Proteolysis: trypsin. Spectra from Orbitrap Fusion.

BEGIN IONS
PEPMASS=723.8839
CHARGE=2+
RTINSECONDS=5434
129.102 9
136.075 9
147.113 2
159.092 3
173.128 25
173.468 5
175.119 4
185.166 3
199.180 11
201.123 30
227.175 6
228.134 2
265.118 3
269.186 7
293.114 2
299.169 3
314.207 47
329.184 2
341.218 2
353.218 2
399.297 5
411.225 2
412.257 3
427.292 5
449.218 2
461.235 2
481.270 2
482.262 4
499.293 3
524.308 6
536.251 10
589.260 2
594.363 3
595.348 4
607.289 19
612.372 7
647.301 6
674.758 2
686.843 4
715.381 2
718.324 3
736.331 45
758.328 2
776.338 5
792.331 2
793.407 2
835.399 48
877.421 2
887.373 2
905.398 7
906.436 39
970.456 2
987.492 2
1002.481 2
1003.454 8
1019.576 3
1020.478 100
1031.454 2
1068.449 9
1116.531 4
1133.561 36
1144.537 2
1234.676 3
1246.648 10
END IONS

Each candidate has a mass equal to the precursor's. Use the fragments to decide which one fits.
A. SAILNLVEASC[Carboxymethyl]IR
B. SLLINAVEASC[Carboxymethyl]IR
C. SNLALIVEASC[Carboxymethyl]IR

Option B.

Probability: 0.99
Fragment annotation: y(1) = 175.119, y(3) = 449.218, y(4) = 536.251, y(5) = 607.289, y(6) = 736.331, y(7) = 835.399, y(8) = 906.436, y(9) = 1020.478, y(10) = 1133.561, y(11) = 1246.648, b(2) = 201.123, b(3) = 314.207, b(4) = 427.292, b(6) = 612.372, y(6)-H2O = 718.324, y(9)-NH3 = 1003.454, y(10)-NH3 = 1116.531, b(5)-NH3 = 524.308, b(6)-H2O = 594.363, b(6)-NH3 = 595.348, a(2) = 173.128, a(4) = 399.297, internal LL-CO = 199.180, internal LL = 227.175, internal IN = 228.134, internal LIN = 341.218, internal LINA = 412.257